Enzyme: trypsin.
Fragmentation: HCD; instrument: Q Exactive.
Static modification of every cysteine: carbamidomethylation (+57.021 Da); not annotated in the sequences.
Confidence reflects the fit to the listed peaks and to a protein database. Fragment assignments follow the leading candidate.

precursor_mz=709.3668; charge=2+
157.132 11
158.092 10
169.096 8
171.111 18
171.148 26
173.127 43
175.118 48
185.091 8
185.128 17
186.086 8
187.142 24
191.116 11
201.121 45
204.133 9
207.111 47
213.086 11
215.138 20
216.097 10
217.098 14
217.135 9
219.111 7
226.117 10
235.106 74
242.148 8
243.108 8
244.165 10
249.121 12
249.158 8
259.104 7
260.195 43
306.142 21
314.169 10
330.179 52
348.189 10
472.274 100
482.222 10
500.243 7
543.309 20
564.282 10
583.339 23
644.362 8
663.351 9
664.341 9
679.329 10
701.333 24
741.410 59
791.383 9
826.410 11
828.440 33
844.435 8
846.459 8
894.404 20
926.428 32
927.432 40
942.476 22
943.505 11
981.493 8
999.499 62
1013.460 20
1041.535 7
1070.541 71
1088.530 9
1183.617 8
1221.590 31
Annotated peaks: 260.195 -> y2 | 472.274 -> y4 | 543.309 -> y5 | 644.362 -> y6 | 741.410 -> y7 | 828.440 -> y8 | 942.476 -> y9 | 999.499 -> y10 | 1070.541 -> y11 | 1183.617 -> y12 | 235.106 -> b2 | 348.189 -> b3 | 981.493 -> y10-H2O | 217.098 -> b2-H2O | 330.179 -> b3-H2O | 207.111 -> a2 | 157.132 -> int(IA-CO) | 169.096 -> int(AP) | 173.127 -> int(SI-CO) | 185.091 -> int(SP) | 185.128 -> int(IA) | 201.121 -> int(SI) | 213.086 -> int(PD) | 242.148 -> int(IAG) | 243.108 -> int(AGN) | 259.104 -> int(GNS) | 482.222 -> int(PTAPD)
Peptide: FSIAGNSPTAPDLK
Match confidence: almost certain, 99%
Modified residues: none; Precursor error: -4.1 ppm; Intensity explained: 59%; Bonds covered: 10 of 13; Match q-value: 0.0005; Precursor neutral mass: 1416.719 Da; Residues whose order the peaks leave open: F1-S2, P11-D12, L13-K14